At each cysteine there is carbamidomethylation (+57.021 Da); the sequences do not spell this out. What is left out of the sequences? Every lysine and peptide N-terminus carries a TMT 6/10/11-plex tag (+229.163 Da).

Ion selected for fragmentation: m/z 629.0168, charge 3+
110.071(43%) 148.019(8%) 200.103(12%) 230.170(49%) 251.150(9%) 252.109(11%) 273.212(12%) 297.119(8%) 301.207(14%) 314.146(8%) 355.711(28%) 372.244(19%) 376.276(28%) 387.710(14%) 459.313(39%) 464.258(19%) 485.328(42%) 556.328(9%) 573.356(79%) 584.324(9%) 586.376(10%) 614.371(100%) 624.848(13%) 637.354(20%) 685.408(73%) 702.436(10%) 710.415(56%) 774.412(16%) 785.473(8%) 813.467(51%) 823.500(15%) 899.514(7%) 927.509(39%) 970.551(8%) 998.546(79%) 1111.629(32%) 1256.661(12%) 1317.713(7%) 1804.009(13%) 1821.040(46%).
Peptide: AALEAQNALHNM(+15.99)K (prob. 0.99)
Monoisotopic mass: 1884.0293 Da | Matched intensity: 87% | Bonds covered: 11 of 12 | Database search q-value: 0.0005 | Protein match: CUGBP Elav-like family member 1 (Celf1, P28659) | Location: 71-83 | Measured neutral mass: 1884.029 Da | Residues the ladder does not order: N11-M12
Annotated peaks:
110.071,imm. H
200.103,int(AQ)
230.170,whole tag
251.150,int(LH)
252.109,int(HN)
273.212,a1
301.207,b1
314.146,int(AQN)
355.711,y4-CH4SO(2+)
372.244,b2
376.276,y1
387.710,y4(2+)
459.313,y2-CH4SO
485.328,b3
573.356,y3-CH4SO
586.376,a4
614.371,b4
624.848,b10(2+)
637.354,y3
685.408,b5
710.415,y4-CH4SO
774.412,y4
785.473,a6
813.467,b6
823.500,y5-CH4SO
899.514,a7
927.509,b7
970.551,a8
998.546,b8
1111.629,b9

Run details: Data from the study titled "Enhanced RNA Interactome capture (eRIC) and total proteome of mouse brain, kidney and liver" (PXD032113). The material is from Mus musculus. The sample: strain: C57BL/6J; genotype: wild type. Enzyme: trypsin. MS/MS acquired on Orbitrap Fusion Lumos.